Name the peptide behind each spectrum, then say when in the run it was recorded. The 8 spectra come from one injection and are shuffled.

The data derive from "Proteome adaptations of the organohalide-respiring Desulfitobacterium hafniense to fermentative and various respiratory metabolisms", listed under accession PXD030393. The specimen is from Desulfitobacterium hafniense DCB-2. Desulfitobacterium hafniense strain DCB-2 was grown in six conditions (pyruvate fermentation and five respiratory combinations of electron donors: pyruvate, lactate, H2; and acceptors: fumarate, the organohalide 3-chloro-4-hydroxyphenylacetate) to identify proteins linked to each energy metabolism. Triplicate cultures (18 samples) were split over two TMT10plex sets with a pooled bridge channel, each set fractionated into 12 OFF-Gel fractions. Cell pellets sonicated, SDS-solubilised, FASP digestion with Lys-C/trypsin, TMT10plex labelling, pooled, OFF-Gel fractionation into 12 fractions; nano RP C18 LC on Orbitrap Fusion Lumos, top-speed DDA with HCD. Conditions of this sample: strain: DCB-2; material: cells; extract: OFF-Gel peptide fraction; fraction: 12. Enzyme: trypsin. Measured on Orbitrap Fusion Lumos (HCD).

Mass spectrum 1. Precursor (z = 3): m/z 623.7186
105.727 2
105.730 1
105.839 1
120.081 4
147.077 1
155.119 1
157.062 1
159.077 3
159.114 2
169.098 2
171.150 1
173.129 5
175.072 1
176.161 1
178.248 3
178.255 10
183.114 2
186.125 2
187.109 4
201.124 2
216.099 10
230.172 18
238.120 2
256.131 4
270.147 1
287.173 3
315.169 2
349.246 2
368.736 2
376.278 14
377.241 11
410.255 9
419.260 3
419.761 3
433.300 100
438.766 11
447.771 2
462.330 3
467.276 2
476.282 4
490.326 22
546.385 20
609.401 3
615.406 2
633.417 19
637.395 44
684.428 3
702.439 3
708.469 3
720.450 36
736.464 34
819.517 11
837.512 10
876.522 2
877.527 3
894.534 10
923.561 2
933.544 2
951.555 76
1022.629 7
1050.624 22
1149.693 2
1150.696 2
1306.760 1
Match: (tmt)-FIFVTGGVVSSLGK(tmt) (secure)
What each peak is:
y1 376.278
y2 433.300
y3 546.385
y4 633.417
y5 720.450
y6 819.517
b1 377.241
b2 490.326
b3 637.395
b4 736.464
b5 837.512
b6 894.534
b7 951.555
b8 1050.624
b9 1149.693
y4-H2O 615.406
y5-H2O 702.439
b6-H2O 876.522
b7-H2O 933.544
a1 349.246
a2 462.330
a3 609.401
a4 708.469
a7 923.561
a8 1022.629
int(SS-CO) 147.077
int(SS-H2O) 157.062
int(TG) 159.077
int(VS-CO) 159.114
int(VS-H2O) 169.098
int(VT-CO) 173.129
int(SS) 175.072
int(VT-H2O) 183.114
int(VS) 187.109
int(VT) 201.124
int(TGG) 216.099
int(VTGG) 315.169
imm. F 120.081
intact tag 230.172
b9 13C 1150.696
Eluted at 119.1 min

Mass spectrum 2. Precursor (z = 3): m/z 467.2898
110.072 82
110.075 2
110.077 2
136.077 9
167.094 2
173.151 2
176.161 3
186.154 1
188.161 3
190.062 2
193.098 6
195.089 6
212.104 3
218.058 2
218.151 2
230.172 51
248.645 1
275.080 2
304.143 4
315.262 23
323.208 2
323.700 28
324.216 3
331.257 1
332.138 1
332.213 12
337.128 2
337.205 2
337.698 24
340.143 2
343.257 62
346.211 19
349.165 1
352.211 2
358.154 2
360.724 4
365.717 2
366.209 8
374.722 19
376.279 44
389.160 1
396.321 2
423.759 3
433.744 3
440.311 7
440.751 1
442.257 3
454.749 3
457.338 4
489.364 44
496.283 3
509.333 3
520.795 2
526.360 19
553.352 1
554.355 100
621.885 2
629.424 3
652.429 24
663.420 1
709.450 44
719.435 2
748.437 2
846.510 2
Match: (tmt)-IPNHGYLK(tmt) (secure)
What each peak is:
y1 376.279
y2 489.364
y3 652.429
y4 709.450
y5 846.510
y5(2+) 423.759
b1 343.257
b2 440.311
b3 554.355
b4(2+) 346.211
b5 748.437
b5(2+) 374.722
y7-NH3(2+) 520.795
b4-H2O(2+) 337.205
b4-NH3(2+) 337.698
b5-H2O(2+) 365.717
b5-NH3(2+) 366.209
a1 315.262
a3 526.360
int(HG-CO) 167.094
int(HG) 195.089
int(PN) 212.104
int(PNH) 349.165
int(HGY) 358.154
imm. H 110.072
imm. Y 136.077
intact tag 230.172
Eluted at 68.3 min

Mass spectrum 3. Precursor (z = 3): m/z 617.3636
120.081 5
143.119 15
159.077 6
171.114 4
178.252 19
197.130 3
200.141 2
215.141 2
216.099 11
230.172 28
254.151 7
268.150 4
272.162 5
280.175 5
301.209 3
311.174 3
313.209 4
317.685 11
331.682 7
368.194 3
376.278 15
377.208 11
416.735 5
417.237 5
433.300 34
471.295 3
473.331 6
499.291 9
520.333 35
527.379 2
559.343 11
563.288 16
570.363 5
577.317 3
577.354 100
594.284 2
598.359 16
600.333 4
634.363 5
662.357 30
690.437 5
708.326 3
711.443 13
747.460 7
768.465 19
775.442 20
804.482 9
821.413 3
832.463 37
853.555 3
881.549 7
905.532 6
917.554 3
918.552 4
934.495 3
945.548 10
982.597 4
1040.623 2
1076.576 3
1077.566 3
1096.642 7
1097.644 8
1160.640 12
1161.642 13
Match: (tmt)-M(ox)WVIGLTGGIGSGK(tmt) (secure)
What each peak is:
y1 376.278
y2 433.300
y3 520.333
y4 577.354
y5 690.437
y6 747.460
y7 804.482
y8 905.532
b1 377.208
b2 563.288
b3 662.357
b4 775.442
b5 832.463
b6 945.548
b9 1160.640
y4-H2O 559.343
y4-H2O(2+) 280.175
b2-CH4SO 499.291
b3-CH4SO 598.359
b4-CH4SO 711.443
b5-CH4SO 768.465
b6-CH4SO 881.549
b7-CH4SO 982.597
b9-CH4SO 1096.642
a3 634.363
a6 917.554
int(IG-CO) 143.119
int(TG) 159.077
int(IG) 171.114
int(LT-H2O) 197.130
int(LT) 215.141
int(TGG) 216.099
int(GLT-H2O) 254.151
int(GLT) 272.162
intact tag 230.172
b9-CH4SO 13C 1097.644
b9 13C 1161.642
Eluted at 106.3 min

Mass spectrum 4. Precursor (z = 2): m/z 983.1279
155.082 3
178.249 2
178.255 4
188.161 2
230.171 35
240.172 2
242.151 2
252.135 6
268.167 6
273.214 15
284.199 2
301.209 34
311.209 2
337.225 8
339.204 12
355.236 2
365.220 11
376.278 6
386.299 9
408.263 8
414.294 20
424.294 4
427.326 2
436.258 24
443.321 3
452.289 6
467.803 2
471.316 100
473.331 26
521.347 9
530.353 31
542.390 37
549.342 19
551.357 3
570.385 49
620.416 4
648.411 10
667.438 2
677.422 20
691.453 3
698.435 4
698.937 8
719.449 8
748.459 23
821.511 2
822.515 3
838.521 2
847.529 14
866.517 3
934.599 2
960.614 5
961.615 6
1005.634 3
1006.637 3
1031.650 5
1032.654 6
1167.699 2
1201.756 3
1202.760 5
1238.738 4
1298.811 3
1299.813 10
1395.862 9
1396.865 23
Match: (tmt)-AIGVPPGLAIVAFGPK(tmt) (secure)
What each peak is:
y1 376.278
y2 473.331
y3 530.353
y4 677.422
y5 748.459
y6 847.529
y7 960.614
y8 1031.650
y10 1201.756
y11 1298.811
y12 1395.862
y12(2+) 698.435
b1 301.209
b2 414.294
b3 471.316
b4 570.385
b5 667.438
b7 821.511
b8 934.599
b9 1005.634
a1 273.214
a2 386.299
a3 443.321
a4 542.390
int(PG) 155.082
int(GLA) 242.151
int(PPG) 252.135
int(PGL) 268.167
int(AIV) 284.199
int(PGLA) 339.204
int(GLAI) 355.236
int(PPGL) 365.220
int(PPGLA) 436.258
int(PGLAI) 452.289
int(PPGLAI) 549.342
int(PGLAIV) 551.357
intact tag 230.171
b9 13C 1006.637
y8 13C 1032.654
Eluted at 121.3 min

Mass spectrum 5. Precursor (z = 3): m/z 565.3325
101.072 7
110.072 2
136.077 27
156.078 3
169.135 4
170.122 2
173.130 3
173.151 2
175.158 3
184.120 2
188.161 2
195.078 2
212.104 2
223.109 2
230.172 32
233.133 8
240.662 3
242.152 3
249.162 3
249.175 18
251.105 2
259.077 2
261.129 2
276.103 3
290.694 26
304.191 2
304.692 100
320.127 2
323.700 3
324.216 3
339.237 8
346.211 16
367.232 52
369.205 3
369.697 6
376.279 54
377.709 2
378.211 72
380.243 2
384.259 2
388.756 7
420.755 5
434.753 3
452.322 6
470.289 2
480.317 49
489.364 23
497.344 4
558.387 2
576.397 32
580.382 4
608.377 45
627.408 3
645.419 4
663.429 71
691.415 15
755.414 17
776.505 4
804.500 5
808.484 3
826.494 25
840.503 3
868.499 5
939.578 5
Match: (tmt)-HLQM(ox)LYSSIK(tmt) (secure)
What each peak is:
y1 376.279
y2 489.364
y3 576.397
y4 663.429
y5 826.494
y6 939.578
y6(2+) 470.289
b1 367.232
b1(2+) 184.120
b2 480.317
b2(2+) 240.662
b3 608.377
b3(2+) 304.692
b4 755.414
b4(2+) 378.211
b5 868.499
b5(2+) 434.753
y3-H2O 558.387
y4-H2O 645.419
y5-H2O 808.484
b4-CH4SO 691.415
b4-H2O(2+) 369.205
b4-NH3(2+) 369.697
b5-CH4SO 804.500
a1 339.237
a2 452.322
a3 580.382
a5 840.503
int(YS-CO) 223.109
int(M(ox)L-CO) 233.133
int(LQ) 242.152
int(YS) 251.105
int(M(ox)L) 261.129
int(QM(ox)) 276.103
imm. Q 101.072
imm. H 110.072
imm. Y 136.077
intact tag 230.172
Eluted at 77.3 min

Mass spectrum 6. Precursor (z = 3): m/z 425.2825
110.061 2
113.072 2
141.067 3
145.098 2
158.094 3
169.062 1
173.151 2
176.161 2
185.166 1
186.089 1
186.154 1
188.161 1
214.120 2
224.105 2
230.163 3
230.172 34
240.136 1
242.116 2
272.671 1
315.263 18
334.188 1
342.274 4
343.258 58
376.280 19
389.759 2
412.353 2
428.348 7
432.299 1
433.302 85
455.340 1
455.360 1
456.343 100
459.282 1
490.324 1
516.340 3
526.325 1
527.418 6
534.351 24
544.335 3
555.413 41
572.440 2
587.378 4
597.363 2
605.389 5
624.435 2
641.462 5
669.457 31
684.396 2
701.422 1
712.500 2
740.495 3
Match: (tmt)-ILVNATGK(tmt) (secure)
What each peak is:
y1 376.280
y2 433.302
y3 534.351
y4 605.389
b1 343.258
b2 456.343
b3 555.413
b4 669.457
b5 740.495
y3-H2O 516.340
y4-H2O 587.378
y5-H2O 701.422
a1 315.263
a2 428.348
a3 527.418
a4 641.462
a5 712.500
int(NA-CO) 158.094
int(NA) 186.089
int(VN) 214.120
intact tag 230.172
Eluted at 79.3 min

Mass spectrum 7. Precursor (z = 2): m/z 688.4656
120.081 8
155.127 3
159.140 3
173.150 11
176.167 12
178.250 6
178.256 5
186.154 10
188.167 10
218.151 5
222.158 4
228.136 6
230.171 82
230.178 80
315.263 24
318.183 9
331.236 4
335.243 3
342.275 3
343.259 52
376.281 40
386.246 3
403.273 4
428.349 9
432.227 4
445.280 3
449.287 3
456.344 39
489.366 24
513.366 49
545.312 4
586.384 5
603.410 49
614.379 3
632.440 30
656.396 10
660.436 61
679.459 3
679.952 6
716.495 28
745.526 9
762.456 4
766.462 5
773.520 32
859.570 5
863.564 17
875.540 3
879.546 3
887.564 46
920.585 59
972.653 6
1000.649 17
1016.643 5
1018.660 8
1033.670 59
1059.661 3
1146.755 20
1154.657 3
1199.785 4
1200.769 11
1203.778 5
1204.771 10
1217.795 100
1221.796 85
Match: (tmt)-LLGFINLK(tmt) (secure)
What each peak is:
y1 376.281
y2 489.366
y3 603.410
y4 716.495
y5 863.564
y6 920.585
y7 1033.670
b1 343.259
b2 456.344
b3 513.366
b4 660.436
b5 773.520
b6 887.564
b7 1000.649
y3-NH3 586.384
y7-NH3 1016.643
a1 315.263
a2 428.349
a4 632.440
a5 745.526
a6 859.570
a7 972.653
precursor-H2O(2+) 679.459
precursor-NH3(2+) 679.952
int(IN) 228.136
int(LGF) 318.183
int(GFIN) 432.227
imm. F 120.081
intact tag 230.171
Eluted at 119.3 min

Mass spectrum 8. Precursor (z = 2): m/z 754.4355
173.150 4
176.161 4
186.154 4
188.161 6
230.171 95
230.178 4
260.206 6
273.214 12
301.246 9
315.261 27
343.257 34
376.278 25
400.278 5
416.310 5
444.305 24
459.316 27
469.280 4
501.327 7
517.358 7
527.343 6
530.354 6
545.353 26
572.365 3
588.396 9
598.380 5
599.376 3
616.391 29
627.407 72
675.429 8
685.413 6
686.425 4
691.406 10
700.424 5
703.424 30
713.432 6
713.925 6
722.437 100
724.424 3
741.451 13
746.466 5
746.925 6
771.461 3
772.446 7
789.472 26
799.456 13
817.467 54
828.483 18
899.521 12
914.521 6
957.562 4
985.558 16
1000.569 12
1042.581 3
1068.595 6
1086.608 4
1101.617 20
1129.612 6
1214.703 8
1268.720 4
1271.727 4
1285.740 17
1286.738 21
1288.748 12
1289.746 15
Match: (tmt)-LTTASNPAM(ox)K(tmt) (secure)
What each peak is:
y1 376.278
y4 691.406
b1 343.257
b2 444.305
b3 545.353
b4 616.391
b5 703.424
b6 817.467
b7 914.521
b8 985.558
y2-CH4SO 459.316
y3-CH4SO 530.354
y4-CH4SO 627.407
y5-CH4SO 741.451
y6-CH4SO 828.483
y7-CH4SO 899.521
y8-CH4SO 1000.569
y9-CH4SO 1101.617
b3-H2O 527.343
b4-H2O 598.380
b5-H2O 685.413
b6-H2O 799.456
b9-CH4SO 1068.595
a1 315.261
a2 416.310
a3 517.358
a4 588.396
a5 675.429
a6 789.472
a8 957.562
precursor-CH4SO(2+) 722.437
intact tag 230.171
Eluted at 65.1 min